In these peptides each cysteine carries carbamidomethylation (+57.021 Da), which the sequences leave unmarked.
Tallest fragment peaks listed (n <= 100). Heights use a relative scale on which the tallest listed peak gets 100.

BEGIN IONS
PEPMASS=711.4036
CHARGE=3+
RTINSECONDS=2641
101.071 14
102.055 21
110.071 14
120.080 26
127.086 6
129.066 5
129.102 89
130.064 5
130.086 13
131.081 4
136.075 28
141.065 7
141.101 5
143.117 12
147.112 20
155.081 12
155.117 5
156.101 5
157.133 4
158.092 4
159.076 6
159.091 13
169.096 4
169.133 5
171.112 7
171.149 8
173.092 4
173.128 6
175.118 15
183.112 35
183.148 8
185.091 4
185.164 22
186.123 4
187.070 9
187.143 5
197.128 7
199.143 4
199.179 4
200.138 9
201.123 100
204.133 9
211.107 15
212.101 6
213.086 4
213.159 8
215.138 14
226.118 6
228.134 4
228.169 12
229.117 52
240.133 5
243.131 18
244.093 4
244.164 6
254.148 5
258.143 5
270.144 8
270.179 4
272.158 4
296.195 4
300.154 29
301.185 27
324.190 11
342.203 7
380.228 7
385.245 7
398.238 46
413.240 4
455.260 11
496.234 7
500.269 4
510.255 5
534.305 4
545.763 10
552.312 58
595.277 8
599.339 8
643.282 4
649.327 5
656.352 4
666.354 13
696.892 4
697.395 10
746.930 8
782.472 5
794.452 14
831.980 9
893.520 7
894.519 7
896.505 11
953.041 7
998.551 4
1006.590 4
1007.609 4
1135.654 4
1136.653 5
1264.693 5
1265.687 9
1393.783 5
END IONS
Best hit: EVIEGIVKEELVKNPGPPGK - 99%
Mods: none | Calculated monoisotopic mass: 2131.1889 Da | Explained intensity: 52% | Backbone bonds with an ion: 15 of 19 | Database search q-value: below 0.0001
Fragment annotation:
a1 102.055
y1-H2O 129.102
y1-NH3 130.086
y1 147.112
y2-H2O 186.123
a2 201.123
y2 204.133
b2-H2O 211.107
y5 2+ 228.134
b2 229.117
int GIV 270.179
int IEG 300.154
y3 301.185
b3-H2O 324.190
b3 342.203
y4-H2O 380.228
y4 398.238
int IEGI 413.240
y5 455.260
int KEEL 500.269
b5-H2O 510.255
y6 552.312
y7-NH3 649.327
y7 666.354
y13 2+ 696.892
y8 794.452
y9 893.520
y9 iso1 894.519
y10 1006.590
y11 1135.654
y11 iso1 1136.653
y12 1264.693

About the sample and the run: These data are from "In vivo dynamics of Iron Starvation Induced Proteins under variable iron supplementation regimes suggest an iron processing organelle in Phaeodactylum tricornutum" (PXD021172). organism=Phaeodactylum tricornutum. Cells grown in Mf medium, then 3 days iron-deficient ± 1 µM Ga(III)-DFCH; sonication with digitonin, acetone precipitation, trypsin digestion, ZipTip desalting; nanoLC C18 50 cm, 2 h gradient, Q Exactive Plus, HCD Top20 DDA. Experimental condition: material: cells. The protease here was trypsin. The spectra were recorded on Q Exactive Plus.